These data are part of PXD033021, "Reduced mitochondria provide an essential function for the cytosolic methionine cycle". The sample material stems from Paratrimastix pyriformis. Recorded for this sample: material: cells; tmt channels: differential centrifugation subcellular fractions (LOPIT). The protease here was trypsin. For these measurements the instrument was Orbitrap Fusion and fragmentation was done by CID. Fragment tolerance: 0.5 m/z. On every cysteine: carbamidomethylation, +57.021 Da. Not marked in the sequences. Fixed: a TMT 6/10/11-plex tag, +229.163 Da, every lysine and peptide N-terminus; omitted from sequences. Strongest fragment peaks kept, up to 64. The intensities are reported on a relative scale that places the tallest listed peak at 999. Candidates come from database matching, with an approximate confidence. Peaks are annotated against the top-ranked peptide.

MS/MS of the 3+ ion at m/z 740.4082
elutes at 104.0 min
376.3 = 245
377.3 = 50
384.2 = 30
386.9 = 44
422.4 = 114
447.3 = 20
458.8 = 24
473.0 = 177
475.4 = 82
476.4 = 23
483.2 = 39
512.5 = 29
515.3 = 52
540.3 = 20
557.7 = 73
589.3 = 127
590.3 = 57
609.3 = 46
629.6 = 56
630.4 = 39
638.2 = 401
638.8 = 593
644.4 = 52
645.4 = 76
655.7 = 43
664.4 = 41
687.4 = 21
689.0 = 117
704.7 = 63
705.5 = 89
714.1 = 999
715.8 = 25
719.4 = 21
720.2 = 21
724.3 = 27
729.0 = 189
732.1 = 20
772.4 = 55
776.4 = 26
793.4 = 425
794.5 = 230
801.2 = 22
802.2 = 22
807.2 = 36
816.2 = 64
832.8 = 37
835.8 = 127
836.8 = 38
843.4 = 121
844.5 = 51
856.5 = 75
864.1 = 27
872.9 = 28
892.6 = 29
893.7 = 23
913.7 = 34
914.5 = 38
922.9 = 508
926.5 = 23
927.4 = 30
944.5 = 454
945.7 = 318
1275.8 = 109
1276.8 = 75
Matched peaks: 376.3 -> y1, 475.4 -> y2, 589.3 -> y3, 793.4 -> y5, 892.6 -> y6, 1275.8 -> y10, 638.8 -> y10^2, 689.0 -> y11^2, 724.3 -> y12^2, 515.3 -> b3, 644.4 -> b4, 772.4 -> b5, 843.4 -> b6, 422.4 -> b6^2, 944.5 -> b7, 473.0 -> b7^2, 664.4 -> b11^2, 714.1 -> b12^2, 872.9 -> b15^2, 922.9 -> b16^2, 719.4 -> y4-NH3, 776.4 -> y5-NH3, 384.2 -> b2-H2O, 926.5 -> b7-H2O, 927.4 -> b7-NH3, 377.3 -> y1 13C, 476.4 -> y2 13C, 590.3 -> y3 13C, 794.5 -> y5 13C, 844.5 -> b6 13C, 1276.8 -> y10 13C
Peptide call: TALEQATPGDNVGFNVK
ID confidence: confident, 99%
Could also be: nothing close
Modified residues: only the fixed ones | Elemental formula: C92[13C]8H161N23[15N]2O31 | Calculated mass: 2218.1999 Da | Matched intensity: 69% | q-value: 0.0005 | Precursor neutral mass: 2218.203 Da | Residues the ladder does not order: T1-L3, P8-N11, G13-F14